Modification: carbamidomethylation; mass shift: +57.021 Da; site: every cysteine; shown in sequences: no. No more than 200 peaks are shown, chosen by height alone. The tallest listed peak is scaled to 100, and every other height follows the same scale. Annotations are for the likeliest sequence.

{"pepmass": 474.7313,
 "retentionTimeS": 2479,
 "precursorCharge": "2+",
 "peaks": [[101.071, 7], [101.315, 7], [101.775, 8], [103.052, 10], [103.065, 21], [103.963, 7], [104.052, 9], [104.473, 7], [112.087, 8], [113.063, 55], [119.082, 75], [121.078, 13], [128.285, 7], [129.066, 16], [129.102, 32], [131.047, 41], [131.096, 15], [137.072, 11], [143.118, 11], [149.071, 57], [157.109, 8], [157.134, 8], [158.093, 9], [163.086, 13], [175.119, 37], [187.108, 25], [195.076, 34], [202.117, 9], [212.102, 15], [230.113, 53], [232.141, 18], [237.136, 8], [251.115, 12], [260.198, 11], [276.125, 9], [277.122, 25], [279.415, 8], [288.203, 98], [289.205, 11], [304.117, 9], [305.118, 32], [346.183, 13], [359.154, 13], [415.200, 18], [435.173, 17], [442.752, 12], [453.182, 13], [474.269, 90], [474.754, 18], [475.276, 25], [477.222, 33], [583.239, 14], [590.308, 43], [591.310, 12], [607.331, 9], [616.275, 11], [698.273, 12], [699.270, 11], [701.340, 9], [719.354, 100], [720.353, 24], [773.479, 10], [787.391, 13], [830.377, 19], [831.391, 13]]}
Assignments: 101.071 (Imm-Q), 104.052 (Imm-M), 112.087 (Imm-R-NH3), 157.109 (y1-H2O), 158.093 (y1-NH3), 175.119 (y1), 202.117 (a2), 212.102 (b2-H2O), 230.113 (b2), 232.141 (y2), 346.183 (y3), 359.154 (b3), 415.200 (y7-H2O^2+), 477.222 (y4), 590.308 (y5), 591.310 (y5 isotope), 701.340 (y6-H2O), 719.354 (y6), 720.353 (y6 isotope), 830.377 (y7-NH3)
Putative IDs:
1) TQELMNGR (confidence 99%)
PTMs: none
Elemental formula: C37H65N13O14S
Error: -1.5 ppm
Matched intensity: 32%
Cleavages seen: 6 of 7
Protein match: Chlorophyll a-b binding protein, chloroplastic (LOC112282490, A0A2K1KKR9)
Species: Physcomitrium patens
Neutral mass: 947.448 Da

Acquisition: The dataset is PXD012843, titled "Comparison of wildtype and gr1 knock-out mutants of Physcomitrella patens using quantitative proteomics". The sample was prepared from Physcomitrium patens. Sample details: material: protonema; treatment: high light; time: 1 h; mixed genotypes: wild type background (plastid roGFP2 sensor line) and gr1 knockout. Proteolytic enzyme: trypsin. Fragment spectra were generated by HCD and measured on Q Exactive.